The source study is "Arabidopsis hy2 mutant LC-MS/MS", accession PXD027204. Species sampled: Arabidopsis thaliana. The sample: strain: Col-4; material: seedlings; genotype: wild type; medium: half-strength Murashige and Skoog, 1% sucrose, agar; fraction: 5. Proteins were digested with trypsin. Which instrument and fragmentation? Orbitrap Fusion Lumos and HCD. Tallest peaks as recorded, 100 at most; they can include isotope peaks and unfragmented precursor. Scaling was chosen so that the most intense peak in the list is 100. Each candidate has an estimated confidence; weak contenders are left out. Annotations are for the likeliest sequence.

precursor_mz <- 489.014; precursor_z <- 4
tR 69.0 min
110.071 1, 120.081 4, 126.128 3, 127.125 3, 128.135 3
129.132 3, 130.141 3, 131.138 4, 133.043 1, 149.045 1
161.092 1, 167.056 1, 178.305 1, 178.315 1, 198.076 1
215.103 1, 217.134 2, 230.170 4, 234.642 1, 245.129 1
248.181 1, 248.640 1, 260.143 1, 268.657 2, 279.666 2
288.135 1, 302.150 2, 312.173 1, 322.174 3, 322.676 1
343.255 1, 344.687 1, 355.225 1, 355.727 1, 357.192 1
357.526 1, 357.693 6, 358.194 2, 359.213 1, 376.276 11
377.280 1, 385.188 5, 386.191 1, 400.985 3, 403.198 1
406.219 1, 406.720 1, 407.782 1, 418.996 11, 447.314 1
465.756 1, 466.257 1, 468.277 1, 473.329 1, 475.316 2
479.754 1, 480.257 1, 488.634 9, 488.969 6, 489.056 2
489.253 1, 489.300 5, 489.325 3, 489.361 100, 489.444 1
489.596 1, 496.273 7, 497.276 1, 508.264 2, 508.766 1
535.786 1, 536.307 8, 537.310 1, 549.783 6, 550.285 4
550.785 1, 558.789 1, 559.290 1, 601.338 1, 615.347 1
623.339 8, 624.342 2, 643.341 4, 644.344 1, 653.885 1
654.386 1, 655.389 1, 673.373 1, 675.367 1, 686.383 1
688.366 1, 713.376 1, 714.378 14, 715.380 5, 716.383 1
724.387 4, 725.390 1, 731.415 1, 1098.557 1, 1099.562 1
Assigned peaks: 376.276 [y1+ +K[TMT6plex]]; 536.307 [y2+ +C[Carbamidomethyl]]; 268.657 [y2++]; 623.339 [y3+ +S]; 312.173 [y3++]; 724.387 [y4+ +T]; 359.213 [b1+ +[TMT6plex]-E]; 496.273 [b2+ +H]; 248.640 [b2++]; 643.341 [b3+ +F]; 322.174 [b3++]; 714.378 [b4+ +A]; 357.693 [b4++]; 406.219 [b5++ +P]; 479.754 [b6++ +F]; 508.264 [b7++ +G]; 558.789 [b8++ +T]; 260.143 [y2-NH3++]; 1098.557 [b8-H2O+]; 549.783 [b8-H2O++]; 468.277 [a2+]; 615.347 [a3+]; 686.383 [a4+]; 217.134 [internal PF-CO]; 245.129 [internal PF]; 302.150 [internal PFG]; 403.198 [internal PFGT]; 110.071 [immonium H]; 120.081 [immonium F]; 133.043 [immonium C(cam)]; 230.170 [tag ion]; 126.128 [reporter ion]; 127.125 [reporter ion]; 128.135 [reporter ion]; 129.132 [reporter ion]; 130.141 [reporter ion]; 131.138 [reporter ion]; 322.676 [b3++ isotope]; 358.194 [b4++ isotope]; 377.280 [y1+ isotope]; 406.720 [b5++ isotope]; 480.257 [b6++ isotope]; 497.276 [b2+ isotope]; 508.766 [b7++ isotope]; 537.310 [y2+ isotope]; 550.285 [b8-H2O++ isotope]; 550.785 [b8-H2O++ 2nd isotope]; 559.290 [b8++ isotope]; 624.342 [y3+ isotope]; 644.344 [b3+ isotope]; 715.380 [b4+ isotope]; 716.383 [b4+ 2nd isotope]; 725.390 [y4+ isotope]; 1099.562 [b8-H2O+ isotope]
Putative peptide: [TMT6plex]-EHFAPFGTITSC[Carbamidomethyl]K[TMT6plex]
Certainty: 0.99
Lower-ranked matches: none close
Bond coverage: 12 of 12 | Precursor neutral mass: 1952.027 Da